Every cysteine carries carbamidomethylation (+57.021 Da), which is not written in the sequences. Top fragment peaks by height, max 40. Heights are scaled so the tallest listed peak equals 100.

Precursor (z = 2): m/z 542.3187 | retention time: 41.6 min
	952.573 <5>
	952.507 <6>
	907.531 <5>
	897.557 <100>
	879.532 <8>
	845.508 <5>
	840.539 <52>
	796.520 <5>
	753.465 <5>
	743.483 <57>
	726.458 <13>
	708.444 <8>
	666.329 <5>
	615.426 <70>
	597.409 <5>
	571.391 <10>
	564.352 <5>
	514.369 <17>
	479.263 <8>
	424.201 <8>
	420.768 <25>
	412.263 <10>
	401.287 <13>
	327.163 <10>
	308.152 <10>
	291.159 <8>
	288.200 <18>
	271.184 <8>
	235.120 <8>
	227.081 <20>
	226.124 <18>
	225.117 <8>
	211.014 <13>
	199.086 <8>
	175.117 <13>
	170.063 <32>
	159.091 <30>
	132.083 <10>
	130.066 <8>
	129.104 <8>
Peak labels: y8 = 897.56 | y5 = 615.43 | y6 = 743.48 | y7 = 840.54 | immonium W = 159.09 | y7++ = 420.77 | y2 = 288.20 | y4 = 514.37 | y1 = 175.12 | y3 = 401.29 | y6-NH3 = 726.46 | y7-NH3++ = 412.26 | y8-H2O = 879.53 | y5-H2O = 597.41 | b6-NH3 = 666.33
Rank 1: WGPQTLLLR - firm
Modified residues: none
Calculated monoisotopic mass: 1082.6237 Da
Precursor mass error: -0.8 ppm
Intensity explained: 65%
Bond coverage: 8 of 8
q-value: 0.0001
Neutral mass: 1082.623 Da

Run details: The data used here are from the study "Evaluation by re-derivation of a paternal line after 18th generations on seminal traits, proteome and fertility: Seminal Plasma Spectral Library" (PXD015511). Source organism: Oryctolagus cuniculus. Proteolytic enzyme: trypsin. Mass spectrometer used: TripleTOF 5600.